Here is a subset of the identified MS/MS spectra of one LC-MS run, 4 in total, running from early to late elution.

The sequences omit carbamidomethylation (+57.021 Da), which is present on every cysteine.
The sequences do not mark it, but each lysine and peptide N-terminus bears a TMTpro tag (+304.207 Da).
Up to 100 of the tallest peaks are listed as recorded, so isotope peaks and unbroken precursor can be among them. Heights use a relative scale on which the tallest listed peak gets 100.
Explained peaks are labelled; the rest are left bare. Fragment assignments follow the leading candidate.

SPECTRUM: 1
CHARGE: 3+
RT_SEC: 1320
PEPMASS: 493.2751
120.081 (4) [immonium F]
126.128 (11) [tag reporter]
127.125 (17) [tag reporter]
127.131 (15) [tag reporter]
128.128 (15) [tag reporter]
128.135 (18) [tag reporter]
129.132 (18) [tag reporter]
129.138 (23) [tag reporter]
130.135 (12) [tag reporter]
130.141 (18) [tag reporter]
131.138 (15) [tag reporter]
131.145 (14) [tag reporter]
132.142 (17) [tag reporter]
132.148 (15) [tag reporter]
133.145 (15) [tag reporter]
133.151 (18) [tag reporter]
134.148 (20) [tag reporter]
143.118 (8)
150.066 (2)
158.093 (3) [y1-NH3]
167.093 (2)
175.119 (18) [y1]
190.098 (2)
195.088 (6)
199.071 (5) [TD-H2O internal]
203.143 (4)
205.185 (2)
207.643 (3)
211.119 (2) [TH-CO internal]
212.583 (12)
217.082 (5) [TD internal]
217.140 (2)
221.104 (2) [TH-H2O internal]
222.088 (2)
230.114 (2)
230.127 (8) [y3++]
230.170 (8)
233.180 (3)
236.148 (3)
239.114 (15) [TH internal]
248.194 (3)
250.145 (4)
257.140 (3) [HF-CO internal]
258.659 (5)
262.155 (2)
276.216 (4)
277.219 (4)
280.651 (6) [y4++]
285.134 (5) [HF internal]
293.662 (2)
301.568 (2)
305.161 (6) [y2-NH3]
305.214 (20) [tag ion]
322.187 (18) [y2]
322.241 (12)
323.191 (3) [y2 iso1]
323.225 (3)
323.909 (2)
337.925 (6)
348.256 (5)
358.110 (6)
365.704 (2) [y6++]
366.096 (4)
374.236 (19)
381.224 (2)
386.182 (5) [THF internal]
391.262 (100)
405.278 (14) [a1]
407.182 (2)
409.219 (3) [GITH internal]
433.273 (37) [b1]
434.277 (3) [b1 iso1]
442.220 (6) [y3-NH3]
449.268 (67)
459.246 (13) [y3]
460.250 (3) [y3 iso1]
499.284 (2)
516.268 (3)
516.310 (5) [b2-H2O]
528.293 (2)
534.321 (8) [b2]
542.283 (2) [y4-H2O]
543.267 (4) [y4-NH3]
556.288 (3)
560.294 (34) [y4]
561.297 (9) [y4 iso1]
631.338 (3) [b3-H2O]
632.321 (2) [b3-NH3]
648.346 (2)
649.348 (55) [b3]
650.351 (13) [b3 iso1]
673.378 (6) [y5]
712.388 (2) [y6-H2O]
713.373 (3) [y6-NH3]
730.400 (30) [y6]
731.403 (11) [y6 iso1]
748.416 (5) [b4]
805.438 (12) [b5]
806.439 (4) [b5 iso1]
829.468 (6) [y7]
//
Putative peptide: QTDVGITHFR, 0.99
Modifications: only the fixed ones; Formula: C59[13C]7H105N17[15N]2O19; Mass error: +1.7 ppm; Protein match: Pre-mRNA-processing-splicing factor 8 (Prpf8, G3V6H2); Observed mass: 1476.803 Da

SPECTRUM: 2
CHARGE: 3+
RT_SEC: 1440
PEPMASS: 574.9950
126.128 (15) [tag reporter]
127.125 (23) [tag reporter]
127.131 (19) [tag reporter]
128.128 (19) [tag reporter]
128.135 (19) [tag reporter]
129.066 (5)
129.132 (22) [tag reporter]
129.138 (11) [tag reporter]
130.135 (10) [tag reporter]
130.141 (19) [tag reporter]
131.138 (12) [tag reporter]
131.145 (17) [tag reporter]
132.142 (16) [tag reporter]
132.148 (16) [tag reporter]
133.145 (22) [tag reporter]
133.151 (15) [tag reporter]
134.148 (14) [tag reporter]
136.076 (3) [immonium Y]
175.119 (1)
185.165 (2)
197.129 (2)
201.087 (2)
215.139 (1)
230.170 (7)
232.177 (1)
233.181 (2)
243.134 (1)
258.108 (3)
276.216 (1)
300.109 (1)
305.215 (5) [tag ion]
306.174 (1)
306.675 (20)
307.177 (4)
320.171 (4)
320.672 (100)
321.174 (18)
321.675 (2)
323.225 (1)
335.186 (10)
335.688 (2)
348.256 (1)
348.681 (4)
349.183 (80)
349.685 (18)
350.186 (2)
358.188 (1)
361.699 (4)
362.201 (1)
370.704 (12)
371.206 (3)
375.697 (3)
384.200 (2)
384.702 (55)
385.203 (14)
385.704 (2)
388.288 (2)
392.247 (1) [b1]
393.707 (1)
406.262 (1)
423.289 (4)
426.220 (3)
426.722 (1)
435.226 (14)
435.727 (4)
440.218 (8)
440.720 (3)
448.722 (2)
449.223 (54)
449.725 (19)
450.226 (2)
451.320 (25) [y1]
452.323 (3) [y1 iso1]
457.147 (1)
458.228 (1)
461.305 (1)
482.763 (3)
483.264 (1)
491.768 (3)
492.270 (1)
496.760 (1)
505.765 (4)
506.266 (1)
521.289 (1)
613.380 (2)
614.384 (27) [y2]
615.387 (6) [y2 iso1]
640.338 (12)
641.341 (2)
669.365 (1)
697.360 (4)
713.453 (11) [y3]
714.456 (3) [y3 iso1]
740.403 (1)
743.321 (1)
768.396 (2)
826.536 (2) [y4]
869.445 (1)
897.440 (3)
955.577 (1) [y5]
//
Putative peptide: SDFNEIVYK, 0.90
Modifications: only the fixed ones; Formula: C67[13C]14H125N13[15N]4O23; Mass error: +8.5 ppm; Protein match: Transmembrane protein 117 (Tmem117, F1LWX9); Observed mass: 1721.963 Da

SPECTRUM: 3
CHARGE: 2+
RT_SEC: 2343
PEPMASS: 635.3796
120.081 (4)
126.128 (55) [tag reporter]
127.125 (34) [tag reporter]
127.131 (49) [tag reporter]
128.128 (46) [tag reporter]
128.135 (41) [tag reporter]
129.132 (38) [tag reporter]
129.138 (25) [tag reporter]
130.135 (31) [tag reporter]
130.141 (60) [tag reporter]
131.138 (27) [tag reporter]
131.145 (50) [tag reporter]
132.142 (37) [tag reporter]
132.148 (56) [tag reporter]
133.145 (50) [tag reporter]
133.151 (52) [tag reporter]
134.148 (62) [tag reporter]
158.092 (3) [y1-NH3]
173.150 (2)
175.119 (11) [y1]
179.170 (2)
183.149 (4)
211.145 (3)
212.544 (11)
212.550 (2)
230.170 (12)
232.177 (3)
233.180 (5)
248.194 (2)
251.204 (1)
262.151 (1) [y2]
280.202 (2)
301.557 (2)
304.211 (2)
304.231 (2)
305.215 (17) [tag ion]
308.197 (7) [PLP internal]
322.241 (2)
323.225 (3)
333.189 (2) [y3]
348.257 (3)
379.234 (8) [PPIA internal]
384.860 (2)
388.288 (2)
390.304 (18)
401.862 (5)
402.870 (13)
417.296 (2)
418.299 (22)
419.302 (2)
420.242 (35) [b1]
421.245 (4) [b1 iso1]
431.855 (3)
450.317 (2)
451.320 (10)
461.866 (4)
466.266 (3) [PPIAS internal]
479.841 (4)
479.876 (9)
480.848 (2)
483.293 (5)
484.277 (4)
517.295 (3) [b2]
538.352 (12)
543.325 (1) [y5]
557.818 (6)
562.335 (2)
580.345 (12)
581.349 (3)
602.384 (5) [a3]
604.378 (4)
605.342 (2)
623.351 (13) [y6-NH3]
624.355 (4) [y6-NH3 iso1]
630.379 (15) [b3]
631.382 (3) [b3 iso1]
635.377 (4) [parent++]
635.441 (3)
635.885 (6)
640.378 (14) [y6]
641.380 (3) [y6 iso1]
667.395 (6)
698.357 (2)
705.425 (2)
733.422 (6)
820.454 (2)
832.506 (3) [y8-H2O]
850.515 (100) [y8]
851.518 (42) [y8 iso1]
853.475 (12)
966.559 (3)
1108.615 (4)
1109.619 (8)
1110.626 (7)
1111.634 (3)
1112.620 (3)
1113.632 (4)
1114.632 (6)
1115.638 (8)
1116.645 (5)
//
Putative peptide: DPLPPIASR, 0.99
Modifications: only the fixed ones; Formula: C51[13C]7H97N13[15N]2O16; Mass error: +2.6 ppm; Protein match: Large ribosomal subunit protein mL37 (Mrpl37, Q6AXT0); Observed mass: 1268.745 Da

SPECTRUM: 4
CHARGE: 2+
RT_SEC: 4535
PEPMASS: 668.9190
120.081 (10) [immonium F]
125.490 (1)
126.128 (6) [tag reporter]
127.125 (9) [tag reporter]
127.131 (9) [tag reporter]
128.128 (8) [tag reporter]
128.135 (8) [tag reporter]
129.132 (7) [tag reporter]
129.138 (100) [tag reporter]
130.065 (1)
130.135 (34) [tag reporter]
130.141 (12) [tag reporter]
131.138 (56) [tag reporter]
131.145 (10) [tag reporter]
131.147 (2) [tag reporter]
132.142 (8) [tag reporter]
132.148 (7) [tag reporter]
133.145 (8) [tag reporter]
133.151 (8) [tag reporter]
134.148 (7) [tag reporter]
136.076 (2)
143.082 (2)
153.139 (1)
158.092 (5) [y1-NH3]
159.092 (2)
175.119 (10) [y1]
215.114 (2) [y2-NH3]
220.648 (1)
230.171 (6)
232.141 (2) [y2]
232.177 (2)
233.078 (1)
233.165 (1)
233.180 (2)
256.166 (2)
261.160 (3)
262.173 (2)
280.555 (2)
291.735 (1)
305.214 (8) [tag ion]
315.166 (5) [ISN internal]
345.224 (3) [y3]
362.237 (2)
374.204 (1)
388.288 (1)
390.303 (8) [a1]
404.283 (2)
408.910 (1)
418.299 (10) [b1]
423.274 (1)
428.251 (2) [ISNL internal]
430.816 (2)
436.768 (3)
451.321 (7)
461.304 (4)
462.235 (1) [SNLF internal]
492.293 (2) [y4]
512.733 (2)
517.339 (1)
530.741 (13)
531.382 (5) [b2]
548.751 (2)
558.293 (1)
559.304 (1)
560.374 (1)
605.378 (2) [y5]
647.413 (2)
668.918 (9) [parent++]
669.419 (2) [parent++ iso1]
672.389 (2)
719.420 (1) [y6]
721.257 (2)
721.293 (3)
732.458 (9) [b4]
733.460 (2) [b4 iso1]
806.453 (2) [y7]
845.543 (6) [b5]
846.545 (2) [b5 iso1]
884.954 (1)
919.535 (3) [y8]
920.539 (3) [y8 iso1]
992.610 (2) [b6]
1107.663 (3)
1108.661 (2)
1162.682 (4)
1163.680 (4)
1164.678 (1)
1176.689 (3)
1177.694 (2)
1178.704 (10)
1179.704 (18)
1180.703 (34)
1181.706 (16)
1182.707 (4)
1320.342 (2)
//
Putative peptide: IISNLFLGR, 0.99
Modifications: only the fixed ones; Formula: C56[13C]7H106N14[15N]2O15; Mass error: +2.6 ppm; Protein match: Unconventional myosin-XVIIIa (Myo18a, A0A8I6A163); Observed mass: 1335.823 Da

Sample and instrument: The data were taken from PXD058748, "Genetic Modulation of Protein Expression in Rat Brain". Biological source: Rattus norvegicus. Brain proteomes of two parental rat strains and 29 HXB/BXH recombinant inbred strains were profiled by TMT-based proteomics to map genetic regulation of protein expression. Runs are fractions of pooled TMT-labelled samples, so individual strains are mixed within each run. Sample conditions: material: whole brain. Digestion protease: trypsin. Recorded with HCD fragmentation (instrument: Orbitrap Fusion).